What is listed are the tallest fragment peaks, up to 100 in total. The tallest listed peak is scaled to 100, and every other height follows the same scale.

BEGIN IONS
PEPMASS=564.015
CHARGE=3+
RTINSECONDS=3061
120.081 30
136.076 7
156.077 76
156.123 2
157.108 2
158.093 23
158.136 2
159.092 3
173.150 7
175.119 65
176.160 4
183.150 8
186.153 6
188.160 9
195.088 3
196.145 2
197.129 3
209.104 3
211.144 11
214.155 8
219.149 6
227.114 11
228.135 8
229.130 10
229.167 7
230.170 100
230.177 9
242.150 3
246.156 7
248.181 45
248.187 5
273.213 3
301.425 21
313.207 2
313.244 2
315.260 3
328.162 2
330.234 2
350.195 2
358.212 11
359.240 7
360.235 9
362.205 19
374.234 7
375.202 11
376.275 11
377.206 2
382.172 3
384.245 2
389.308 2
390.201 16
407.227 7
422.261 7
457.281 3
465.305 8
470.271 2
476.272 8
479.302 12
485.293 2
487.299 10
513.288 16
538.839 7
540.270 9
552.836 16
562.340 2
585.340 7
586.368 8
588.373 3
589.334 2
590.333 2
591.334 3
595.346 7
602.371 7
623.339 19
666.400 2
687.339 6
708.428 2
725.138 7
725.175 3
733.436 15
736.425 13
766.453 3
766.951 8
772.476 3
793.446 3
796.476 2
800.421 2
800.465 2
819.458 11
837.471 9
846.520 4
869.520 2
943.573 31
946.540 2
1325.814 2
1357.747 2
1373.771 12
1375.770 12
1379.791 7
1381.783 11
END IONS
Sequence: [TMT6plex]-C[Carbamidomethyl]K[TMT6plex]PIFVQIAR - 99%
PTMs: a TMT 6/10/11-plex tag on the N-terminus, carbamidomethylation on C1 and a TMT 6/10/11-plex tag on K2; Calculated monoisotopic mass: 1689.0166 Da; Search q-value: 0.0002; Precursor neutral mass: 1689.023 Da; Order not fixed by the main ion series: none
Ion assignments: 175.12 y1 | 246.16 y2 | 359.24 y3 | 487.30 y4 | 586.37 y5 | 733.44 y6 | 846.52 y7 | 943.57 y8 | 390.20 b1 | 374.23 b2²⁺ | 479.30 b4²⁺ | 552.84 b5²⁺ | 602.37 b6²⁺ | 666.40 b7²⁺ | 157.11 y1-H2O | 158.09 y1-NH3 | 229.13 y2-NH3 | 470.27 y4-NH3 | 362.21 a1 | 358.21 internal PIF | 375.20 internal FVQ | 457.28 internal PIFV | 585.34 internal PIFVQ | 120.08 imm(F) | 230.17 cleaved tag

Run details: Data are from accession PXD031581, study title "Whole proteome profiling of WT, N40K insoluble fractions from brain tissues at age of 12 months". The origin of the sample is Mus musculus. Recorded for this sample: run type: fraction series; material: hippocampus; time: 12 months of age; extract: RIPA-insoluble fraction (8 M urea, 2% SDS); tmt mix: wild type and N40K transgenic; fraction: 36. Enzyme: trypsin. These are HCD spectra acquired on Q Exactive HF.